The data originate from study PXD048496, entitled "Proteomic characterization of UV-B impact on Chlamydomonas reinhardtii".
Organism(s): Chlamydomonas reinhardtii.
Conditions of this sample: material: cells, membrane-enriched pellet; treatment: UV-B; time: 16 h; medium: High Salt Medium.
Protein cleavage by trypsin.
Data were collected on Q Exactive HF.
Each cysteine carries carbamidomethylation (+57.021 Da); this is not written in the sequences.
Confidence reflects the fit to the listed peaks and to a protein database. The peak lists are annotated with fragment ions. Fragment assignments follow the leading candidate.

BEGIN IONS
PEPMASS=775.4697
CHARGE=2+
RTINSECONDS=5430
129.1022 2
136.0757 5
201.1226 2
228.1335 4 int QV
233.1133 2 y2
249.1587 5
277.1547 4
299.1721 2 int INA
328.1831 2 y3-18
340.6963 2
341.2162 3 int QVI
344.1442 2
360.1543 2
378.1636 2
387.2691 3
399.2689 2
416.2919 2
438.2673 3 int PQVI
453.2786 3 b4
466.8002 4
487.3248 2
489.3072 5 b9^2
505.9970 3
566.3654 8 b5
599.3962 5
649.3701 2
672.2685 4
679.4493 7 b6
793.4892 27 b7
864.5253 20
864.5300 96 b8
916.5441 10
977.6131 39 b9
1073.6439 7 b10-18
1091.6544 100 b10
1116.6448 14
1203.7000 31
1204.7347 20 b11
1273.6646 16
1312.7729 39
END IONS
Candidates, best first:
- KPQVIINAINLLVD (prob. 99%)
Mods: none | Bond coverage: 9 of 13 | From protein: Small ribosomal subunit protein uS7c (rps7, P48267) | Taxon: Chlamydomonas reinhardtii | Precursor neutral mass: 1548.925 Da